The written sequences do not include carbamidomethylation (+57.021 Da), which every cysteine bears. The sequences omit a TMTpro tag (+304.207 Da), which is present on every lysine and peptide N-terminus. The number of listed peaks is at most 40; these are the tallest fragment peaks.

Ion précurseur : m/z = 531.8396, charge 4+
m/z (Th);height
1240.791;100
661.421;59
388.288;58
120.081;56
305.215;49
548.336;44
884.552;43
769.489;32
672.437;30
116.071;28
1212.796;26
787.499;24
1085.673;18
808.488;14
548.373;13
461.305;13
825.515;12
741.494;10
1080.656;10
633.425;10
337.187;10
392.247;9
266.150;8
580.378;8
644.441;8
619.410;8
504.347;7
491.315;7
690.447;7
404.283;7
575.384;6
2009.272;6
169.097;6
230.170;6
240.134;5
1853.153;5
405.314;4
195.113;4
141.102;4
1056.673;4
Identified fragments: {"116.071": "y1", "548.373": "y2", "619.410": "y3", "690.447": "y4", "787.499": "y5", "884.552": "y6", "392.247": "b1", "491.315": "b2", "548.336": "b3", "661.421": "b4", "808.488": "b5", "1240.791": "b6", "2009.272": "b11", "672.437": "y4-H2O", "633.425": "a4", "1212.796": "a6", "141.102": "internal PA-CO", "169.097": "internal PA", "195.113": "internal PP", "240.134": "internal PAA", "266.150": "internal PPA", "337.187": "internal PPAA", "504.347": "internal AK", "575.384": "internal AAK", "580.378": "internal FK", "769.489": "internal PPAAK", "120.081": "Imm-F", "305.215": "whole tag"}
Matches:
1. SVGLFKPPAAKP - 99%
Formula: C82[13C]21H169N17[15N]6O23; Calculated monoisotopic mass: 2123.3288 Da; Precursor mass error: +0.2 ppm; Intensity explained: 80%; Bonds covered: 11 of 11; From protein: Similar to RIKEN cDNA 2010011I20 (Predicted), isoform CRA_a (Fam210b, F7FD17); Taxon: Rattus norvegicus; Measured neutral mass: 2123.329 Da

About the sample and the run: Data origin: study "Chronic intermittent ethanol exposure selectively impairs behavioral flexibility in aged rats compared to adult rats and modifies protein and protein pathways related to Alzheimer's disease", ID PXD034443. The sample was sourced from Rattus norvegicus. Conditions of this sample: material: hippocampus; time: young adult (8 weeks old at start); tmt mix: ethanol gavage and water gavage rats; fraction: 2. Protease: trypsin. Instrument for these spectra: Q Exactive HF.